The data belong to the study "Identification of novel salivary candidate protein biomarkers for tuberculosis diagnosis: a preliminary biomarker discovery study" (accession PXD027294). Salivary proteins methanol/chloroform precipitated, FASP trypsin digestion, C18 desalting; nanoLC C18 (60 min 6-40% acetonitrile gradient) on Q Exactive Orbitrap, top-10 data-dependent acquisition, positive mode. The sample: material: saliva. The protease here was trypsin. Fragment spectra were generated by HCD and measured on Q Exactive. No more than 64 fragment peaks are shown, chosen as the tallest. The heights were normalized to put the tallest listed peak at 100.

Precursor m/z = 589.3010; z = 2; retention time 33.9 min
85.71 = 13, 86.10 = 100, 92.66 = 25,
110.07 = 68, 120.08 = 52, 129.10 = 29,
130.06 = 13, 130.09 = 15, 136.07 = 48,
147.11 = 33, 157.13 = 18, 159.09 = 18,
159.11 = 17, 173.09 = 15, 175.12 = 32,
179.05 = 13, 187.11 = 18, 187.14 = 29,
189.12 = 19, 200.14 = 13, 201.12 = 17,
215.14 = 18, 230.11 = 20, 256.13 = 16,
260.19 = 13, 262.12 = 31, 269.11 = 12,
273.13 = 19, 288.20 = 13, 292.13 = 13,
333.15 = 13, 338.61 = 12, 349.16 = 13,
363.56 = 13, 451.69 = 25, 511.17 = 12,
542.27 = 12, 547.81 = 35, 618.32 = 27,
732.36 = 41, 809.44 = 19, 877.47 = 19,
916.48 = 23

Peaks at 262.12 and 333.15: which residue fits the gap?
The separation is 71.03, consistent with alanine (A) at residue mass 71.04.

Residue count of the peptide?
It has 10 residues.

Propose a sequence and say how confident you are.
1) FNAINNSEIR, secure

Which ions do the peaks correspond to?
y_1: 175.12
y_2: 288.20
y_5: 618.32
y_6: 732.36
y_8: 916.48
b_2: 262.12
b_3: 333.15
b_5-H2O: 542.27
immonium L/I: 86.10
immonium F: 120.08

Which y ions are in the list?
y1, y2, y5, y6 and y8.

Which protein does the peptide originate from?
Leukotriene A-4 hydrolase (LTA4H, P09960), residues 527 to 536.